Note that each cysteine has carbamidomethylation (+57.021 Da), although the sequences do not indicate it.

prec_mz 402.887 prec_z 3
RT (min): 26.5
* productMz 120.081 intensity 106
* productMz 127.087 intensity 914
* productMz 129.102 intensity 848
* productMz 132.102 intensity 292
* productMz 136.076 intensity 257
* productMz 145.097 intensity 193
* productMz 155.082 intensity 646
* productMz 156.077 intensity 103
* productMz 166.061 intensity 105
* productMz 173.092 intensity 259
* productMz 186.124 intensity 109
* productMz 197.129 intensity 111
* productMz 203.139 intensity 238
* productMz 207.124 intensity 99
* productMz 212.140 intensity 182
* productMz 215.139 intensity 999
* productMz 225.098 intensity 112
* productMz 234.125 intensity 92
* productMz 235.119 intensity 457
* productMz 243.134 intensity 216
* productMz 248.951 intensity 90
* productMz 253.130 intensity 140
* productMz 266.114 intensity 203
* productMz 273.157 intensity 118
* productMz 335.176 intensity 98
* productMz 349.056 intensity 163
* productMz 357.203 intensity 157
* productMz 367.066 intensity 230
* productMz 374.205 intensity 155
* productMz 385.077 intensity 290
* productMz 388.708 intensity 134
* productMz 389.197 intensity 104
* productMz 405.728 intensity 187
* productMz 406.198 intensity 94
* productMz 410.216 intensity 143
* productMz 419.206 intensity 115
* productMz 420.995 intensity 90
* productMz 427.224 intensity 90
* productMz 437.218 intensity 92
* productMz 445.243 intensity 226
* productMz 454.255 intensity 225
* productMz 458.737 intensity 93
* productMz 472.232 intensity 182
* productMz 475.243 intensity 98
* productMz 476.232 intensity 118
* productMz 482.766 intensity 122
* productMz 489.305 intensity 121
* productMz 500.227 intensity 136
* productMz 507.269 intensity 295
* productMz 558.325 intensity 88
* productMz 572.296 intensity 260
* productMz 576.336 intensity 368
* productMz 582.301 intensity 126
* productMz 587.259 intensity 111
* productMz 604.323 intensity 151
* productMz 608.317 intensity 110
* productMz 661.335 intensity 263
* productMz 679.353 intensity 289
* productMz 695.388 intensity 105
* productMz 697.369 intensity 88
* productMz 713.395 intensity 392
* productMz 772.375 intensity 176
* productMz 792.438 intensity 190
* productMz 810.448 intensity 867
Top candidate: LEGPPHSGKTAL 99%
Modifications: none
Formula: C53H87N15O17
Share of listed intensity explained: 40%
Taxon: Homo sapiens
Annotated peaks:
* productMz 120.081 intensity 106 assignment unassigned
* productMz 127.087 intensity 914 assignment unassigned
* productMz 129.102 intensity 848 assignment unassigned
* productMz 132.102 intensity 292 assignment y1
* productMz 136.076 intensity 257 assignment unassigned
* productMz 145.097 intensity 193 assignment unassigned
* productMz 155.082 intensity 646 assignment unassigned
* productMz 156.077 intensity 103 assignment unassigned
* productMz 166.061 intensity 105 assignment unassigned
* productMz 173.092 intensity 259 assignment unassigned
* productMz 186.124 intensity 109 assignment unassigned
* productMz 197.129 intensity 111 assignment unassigned
* productMz 203.139 intensity 238 assignment y2
* productMz 207.124 intensity 99 assignment unassigned
* productMz 212.140 intensity 182 assignment unassigned
* productMz 215.139 intensity 999 assignment a2
* productMz 225.098 intensity 112 assignment unassigned
* productMz 234.125 intensity 92 assignment unassigned
* productMz 235.119 intensity 457 assignment unassigned
* productMz 243.134 intensity 216 assignment b2
* productMz 248.951 intensity 90 assignment unassigned
* productMz 253.130 intensity 140 assignment unassigned
* productMz 266.114 intensity 203 assignment unassigned
* productMz 273.157 intensity 118 assignment internal-SGK
* productMz 335.176 intensity 98 assignment unassigned
* productMz 349.056 intensity 163 assignment unassigned
* productMz 357.203 intensity 157 assignment y7++
* productMz 367.066 intensity 230 assignment unassigned
* productMz 374.205 intensity 155 assignment internal-SGKT
* productMz 385.077 intensity 290 assignment unassigned
* productMz 388.708 intensity 134 assignment unassigned
* productMz 389.197 intensity 104 assignment internal-GPPH
* productMz 405.728 intensity 187 assignment y8++
* productMz 406.198 intensity 94 assignment unassigned
* productMz 410.216 intensity 143 assignment internal-HSGK
* productMz 419.206 intensity 115 assignment internal-PPHS
* productMz 420.995 intensity 90 assignment unassigned
* productMz 427.224 intensity 90 assignment unassigned
* productMz 437.218 intensity 92 assignment unassigned
* productMz 445.243 intensity 226 assignment unassigned
* productMz 454.255 intensity 225 assignment y9++
* productMz 458.737 intensity 93 assignment unassigned
* productMz 472.232 intensity 182 assignment unassigned
* productMz 475.243 intensity 98 assignment unassigned
* productMz 476.232 intensity 118 assignment unassigned
* productMz 482.766 intensity 122 assignment y10++
* productMz 489.305 intensity 121 assignment y5
* productMz 500.227 intensity 136 assignment unassigned
* productMz 507.269 intensity 295 assignment internal-PHSGK
* productMz 558.325 intensity 88 assignment y6-H2O
* productMz 572.296 intensity 260 assignment unassigned
* productMz 576.336 intensity 368 assignment y6
* productMz 582.301 intensity 126 assignment unassigned
* productMz 587.259 intensity 111 assignment unassigned
* productMz 604.323 intensity 151 assignment internal-PPHSGK
* productMz 608.317 intensity 110 assignment internal-PHSGKT
* productMz 661.335 intensity 263 assignment unassigned
* productMz 679.353 intensity 289 assignment unassigned
* productMz 695.388 intensity 105 assignment y7-H2O
* productMz 697.369 intensity 88 assignment unassigned
* productMz 713.395 intensity 392 assignment y7
* productMz 772.375 intensity 176 assignment unassigned
* productMz 792.438 intensity 190 assignment y8-H2O
* productMz 810.448 intensity 867 assignment y8

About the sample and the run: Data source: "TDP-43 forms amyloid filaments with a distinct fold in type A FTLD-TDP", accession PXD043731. Species: Homo sapiens. The study determines cryo-EM structures of assembled TDP-43 filaments from prefrontal cortex of individuals with type A FTLD-TDP. Mass spectrometry of the sarkosyl-insoluble, pronase-treated filament fraction was used to identify post-translational modifications of assembled TDP-43. The two runs are STAGE-tip fractions of chymotryptic digests; there is no control group. Protease: chymotrypsin. The peptide ions were fragmented by HCD; the mass spectrometer was Orbitrap Eclipse.